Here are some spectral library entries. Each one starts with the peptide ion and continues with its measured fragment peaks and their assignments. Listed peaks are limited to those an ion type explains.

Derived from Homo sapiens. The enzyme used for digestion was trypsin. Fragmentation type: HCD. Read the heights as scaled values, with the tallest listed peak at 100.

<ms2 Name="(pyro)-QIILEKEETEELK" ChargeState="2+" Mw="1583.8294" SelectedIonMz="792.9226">
<masses>147.11 243.13 260.20 338.21 389.24 451.29 558.78 619.33 624.32 748.37 877.42 1005.51 1134.56 1247.65</masses>
<heights>42 22 52 76 27 38 28 27 27 47 79 100 78 42</heights>
<label>"y1" "int(LE)" "y2" "b3" "y3" "b4" "y9-H2O^2+" "y5" "y10^2+" "y6" "y7" "y8" "y9" "y10"</label>
</ms2>
Conf.: confident